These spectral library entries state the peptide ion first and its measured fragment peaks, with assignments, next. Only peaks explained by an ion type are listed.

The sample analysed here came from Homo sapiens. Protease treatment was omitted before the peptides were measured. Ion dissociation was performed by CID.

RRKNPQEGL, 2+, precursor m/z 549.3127
296.183	10	b2-NH3
313.209	5	b2
355.161	9	int PQE
382.219	8	b6-NH3(2+)
390.733	12	b6(2+)
441.304	6	b3
446.741	33	b7-NH3(2+)
455.254	100	b7(2+)
475.253	8	b8-NH3(2+)
483.765	20	b8(2+)
526.252	6	y5-NH3
543.277	12	y5
555.347	10	b4
657.320	6	y6
785.414	13	y7
Certainty: 99%

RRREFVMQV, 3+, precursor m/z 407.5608
228.134	7	y2-H2O
229.118	8	y2-NH3
235.159	16	b3(2+)
414.235	8	b6-NH3(2+)
422.749	18	b6(2+)
479.257	9	b7-H2O(2+)
479.756	43	b7-NH3(2+)
488.269	63	b7(2+)
543.786	32	b8-NH3(2+)
552.299	100	b8(2+)
Certainty: 99%

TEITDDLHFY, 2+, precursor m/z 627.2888
203.103	11	a2
231.098	26	b2
329.150	4	y2
344.182	12	b3
427.219	3	b4-H2O
445.229	6	b4
466.209	11	y3
512.243	7	y8(2+)
560.257	5	b5
579.291	10	y4
618.283	4	p-H2O(2+)
675.284	6	b6
694.320	11	y5
770.359	3	b7-H2O
788.369	6	b7
809.348	25	y6
910.396	80	y7
925.427	8	b8
1005.468	3	y8-H2O
1023.480	100	y8
1072.505	4	b9
Certainty: 99%

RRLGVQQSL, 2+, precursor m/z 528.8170
219.134	17	y2
296.183	17	b2-NH3
313.209	11	b2
329.182	23	y3-H2O
347.211	19	b6-NH3(2+)
355.725	29	b6(2+)
411.240	33	b7-NH3(2+)
419.754	58	b7(2+)
454.264	27	b8-H2O(2+)
454.758	41	b8-NH3(2+)
457.241	17	y4-H2O
463.270	70	b8(2+)
466.289	18	b4-NH3
520.304	22	p-NH3(2+)
565.357	96	b5-NH3
582.384	12	b5
693.417	100	b6-NH3
744.425	15	y7
821.475	49	b7-NH3
900.526	16	y8
Certainty: 99%